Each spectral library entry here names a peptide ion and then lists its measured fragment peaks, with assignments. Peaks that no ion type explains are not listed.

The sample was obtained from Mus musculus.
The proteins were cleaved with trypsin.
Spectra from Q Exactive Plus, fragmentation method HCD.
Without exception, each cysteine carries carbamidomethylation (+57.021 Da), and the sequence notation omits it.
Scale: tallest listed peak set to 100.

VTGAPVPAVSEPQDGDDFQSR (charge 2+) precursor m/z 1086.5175
169.097 [15] (internal AP)
169.133 [18] (internal PV-CO)
173.128 [5] (a2)
175.119 [11] (y1)
197.128 [11] (internal PV)
201.122 [3] (b2)
226.118 [6] (internal PQ)
230.113 [5] (internal TGA)
240.133 [17] (b3-H2O)
258.144 [10] (b3)
262.151 [2] (y2)
268.165 [14] (internal APV)
301.187 [9] (a4)
325.188 [4] (internal GAPV)
327.166 [3] (internal TGAP)
329.181 [15] (b4)
355.197 [7] (internal PAVS)
365.220 [6] (internal APVP)
398.241 [8] (a5)
408.222 [3] (b5-H2O)
426.234 [18] (b5)
484.240 [9] (internal PAVSE)
497.308 [6] (a6)
507.291 [5] (b6-H2O)
525.303 [12] (b6)
537.279 [13] (y4)
582.746 [5] (y10++)
652.302 [14] (y5)
693.391 [5] (b8)
824.358 [63] (y7)
939.380 [6] (y8)
1164.488 [71] (y10)
1293.543 [10] (y11)
1380.564 [44] (y12)
1479.631 [13] (y13)
1550.676 [8] (y14)
1629.708 [6] (y15-H2O)
1647.725 [100] (y15)
1746.795 [6] (y16)
1843.847 [24] (y17)
How sure: 0.99